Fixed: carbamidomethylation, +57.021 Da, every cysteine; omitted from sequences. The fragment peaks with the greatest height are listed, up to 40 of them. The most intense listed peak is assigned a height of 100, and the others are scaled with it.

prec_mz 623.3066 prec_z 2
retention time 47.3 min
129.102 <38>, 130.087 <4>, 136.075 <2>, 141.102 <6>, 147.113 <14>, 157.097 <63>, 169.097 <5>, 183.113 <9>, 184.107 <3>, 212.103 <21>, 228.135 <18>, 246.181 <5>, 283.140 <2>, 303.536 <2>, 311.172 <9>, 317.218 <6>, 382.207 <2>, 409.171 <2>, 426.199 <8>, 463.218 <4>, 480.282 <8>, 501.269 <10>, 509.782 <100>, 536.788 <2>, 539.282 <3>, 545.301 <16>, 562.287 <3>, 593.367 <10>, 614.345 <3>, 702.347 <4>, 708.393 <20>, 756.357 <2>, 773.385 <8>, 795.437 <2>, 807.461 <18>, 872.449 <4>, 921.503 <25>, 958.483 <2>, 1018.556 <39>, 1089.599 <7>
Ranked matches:
1. ASEYSFDIVSK (confidence 0.85)
2. something else (confidence 0.15)
Mods: none | Elemental formula: C56H84N12O20 | Monoisotopic mass: 1244.5925 Da | Cleavages seen: 4 of 10 | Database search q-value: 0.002 | Protein match: Nucleotide-binding protein KB449_14280 (KB449_14280, A0ABT6TH32) | Protein positions: 2-12
Peak annotations: y1-18 = 129.102, y1-17 = 130.087, imm(Y) = 136.075, y1 = 147.113, y6 = 708.393, y7 = 795.437, y8 = 958.483

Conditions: Sample organism: Cohnella sp. Sample conditions: strain: 56 VKM B-36720; genome: JAZDQE000000000; material: culture supernatant (secretome); extract: in-gel tryptic digest. Digested with trypsin. The instrument was Q Exactive HF, and the fragmentation method was HCD.